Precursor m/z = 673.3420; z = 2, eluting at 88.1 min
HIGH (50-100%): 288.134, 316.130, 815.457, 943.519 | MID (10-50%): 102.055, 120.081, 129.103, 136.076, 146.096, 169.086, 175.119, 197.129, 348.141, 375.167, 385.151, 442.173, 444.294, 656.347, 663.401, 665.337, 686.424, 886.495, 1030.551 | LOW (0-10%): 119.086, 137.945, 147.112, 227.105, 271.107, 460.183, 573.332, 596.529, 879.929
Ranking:
1. M[Oxidation]APSGPGSSARRR [0.90]
Modifications: oxidation on M1; Chemical formula: C52H92N22O18S; Theoretical neutral mass: 1344.6681 Da; Precursor mass error: +1.0 ppm; Bonds covered: 4 of 12; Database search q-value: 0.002; Protein's organism: Homo sapiens; Measured neutral mass: 1344.669 Da; Residues whose order the peaks leave open: M1-P3, P6-R12
Fragment matches: y1 175.119, a3 288.134, b3 316.130, b4-H2O 385.151, b5-H2O 442.173, b5 460.183, y8 886.495, y9 943.519, y10 1030.551

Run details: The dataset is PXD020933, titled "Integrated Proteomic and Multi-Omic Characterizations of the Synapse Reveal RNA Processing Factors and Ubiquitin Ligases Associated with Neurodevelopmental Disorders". The study's record names Homo sapiens and Mus musculus. Sample conditions: strain: hiPSC-derived induced neurons; material: induced neurons; time: 3 weeks; extract: postsynaptic density fraction. The digesting enzyme was trypsin. The measurements used Q Exactive as the mass spectrometer and HCD for fragmentation.